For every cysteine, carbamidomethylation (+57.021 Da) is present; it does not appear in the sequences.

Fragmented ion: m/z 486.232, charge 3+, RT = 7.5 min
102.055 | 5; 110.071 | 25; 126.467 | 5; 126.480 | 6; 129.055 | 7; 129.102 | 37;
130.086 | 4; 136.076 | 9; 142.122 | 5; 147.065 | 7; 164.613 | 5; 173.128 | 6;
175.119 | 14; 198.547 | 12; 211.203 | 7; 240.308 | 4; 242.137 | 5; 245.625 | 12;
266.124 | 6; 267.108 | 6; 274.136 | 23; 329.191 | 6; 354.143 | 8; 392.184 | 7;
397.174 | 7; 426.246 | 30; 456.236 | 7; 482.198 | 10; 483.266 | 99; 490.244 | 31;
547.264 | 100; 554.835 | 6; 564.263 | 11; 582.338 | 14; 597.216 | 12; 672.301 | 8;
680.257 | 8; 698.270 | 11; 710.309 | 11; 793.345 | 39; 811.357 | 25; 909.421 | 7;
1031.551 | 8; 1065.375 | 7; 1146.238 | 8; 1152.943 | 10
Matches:
1) ISEHQDTVGPM[+15.9949]AR	near certain
Formula: C59H97N19O22S
Calculated monoisotopic mass: 1455.6776 Da
Protein: Amidase domain-containing protein (SMACR_00502, A0A8S9A442)
Location: 252-264
Taxon: Sordaria macrospora
Peptide ends: one end was not made by the enzyme
Order not shown by the fragments: S2-E3, H4-D6, P10-A12
What each peak is: 102.055 imm E; 110.071 imm H; 173.128 a2; 175.119 y1; 242.137 y5-CH4SO 2+; 245.625 y4 2+; 266.124 int(HQ); 267.108 int(EH); 274.136 y5 2+; 329.191 y3-CH4SO; 397.174 b7-H2O 2+; 426.246 y4-CH4SO; 482.198 int(SEHQ); 483.266 y5-CH4SO; 490.244 y4; 547.264 y5; 564.263 y10 2+; 582.338 y6-CH4SO; 672.301 y12 2+; 710.309 b6; 793.345 b7-H2O; 811.357 b7

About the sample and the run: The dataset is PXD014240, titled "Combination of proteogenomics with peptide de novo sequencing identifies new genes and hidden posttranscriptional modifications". Sample source (organism): Sordaria macrospora. Experimental condition: strain: R19027 (wild type); genotype: wild type; genome: PRJNA391581; material: mycelium; time: 7 days; medium: BMM liquid medium; method: trypsin digestion, pH 8. The protein sample was treated with trypsin for digestion.